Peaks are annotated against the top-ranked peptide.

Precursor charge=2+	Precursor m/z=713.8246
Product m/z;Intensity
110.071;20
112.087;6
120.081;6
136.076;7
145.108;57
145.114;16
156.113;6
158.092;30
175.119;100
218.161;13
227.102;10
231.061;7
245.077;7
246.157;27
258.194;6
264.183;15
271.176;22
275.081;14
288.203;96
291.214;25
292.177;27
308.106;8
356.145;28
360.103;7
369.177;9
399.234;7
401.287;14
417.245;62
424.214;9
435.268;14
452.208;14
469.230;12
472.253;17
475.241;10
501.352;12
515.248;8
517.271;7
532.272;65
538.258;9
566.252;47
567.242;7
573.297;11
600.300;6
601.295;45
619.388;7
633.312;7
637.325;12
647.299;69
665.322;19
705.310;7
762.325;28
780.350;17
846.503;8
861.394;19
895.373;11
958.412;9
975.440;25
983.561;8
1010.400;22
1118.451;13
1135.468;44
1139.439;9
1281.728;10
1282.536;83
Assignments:
y1 +R: 175.119
y2 +L: 288.203
y3 +E: 417.245
y4 +D: 532.272
y5 +D: 647.299
y6 +D: 762.325
y7 +V: 861.394
y8 +N: 975.440
y9 +C[Carbamidomethyl]: 1135.468
b1 +[iTRAQ4plex]-F: 292.177
b2 +C[Carbamidomethyl]: 452.208
b3 +N: 566.252
b4 +V: 665.322
b5 +D: 780.350
b6 +D: 895.373
b7 +D: 1010.400
b8 +E: 1139.439
y1-17: 158.092
y2-17: 271.176
y3-18: 399.234
y4-17: 515.248
y8-17: 958.412
y9-17: 1118.451
a1: 264.183
a2: 424.214
a3: 538.258
a4: 637.325
precursor-17^2: 705.310
DD internal: 231.061
DE internal: 245.077
C[Carbamidomethyl]N internal: 275.081
DDE internal: 360.103
imm R-17: 112.087
imm F: 120.081
intact tag: 145.108
Shortlist:
1. [iTRAQ4plex]-FC[Carbamidomethyl]NVDDDELR	0.99
Modified residues: an iTRAQ 4-plex tag on the N-terminus and carbamidomethylation on C2; Monoisotopic mass: 1425.6316 Da; Precursor error: +2.1 ppm; Protein match: Cullin-associated NEDD8-dissociated protein 1 (Cand1, Q6ZQ38); Protein's organism: Mus musculus; Neutral mass: 1425.635 Da; Order not shown by the fragments: none

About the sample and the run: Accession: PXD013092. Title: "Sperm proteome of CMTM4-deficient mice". In terms of species, the sample is from Mus musculus. Conditions of this sample: material: sperm; itraq mix: Cmtm4 knockout and wild type. The digestion used trypsin. Measurements were performed with Q Exactive as the instrument.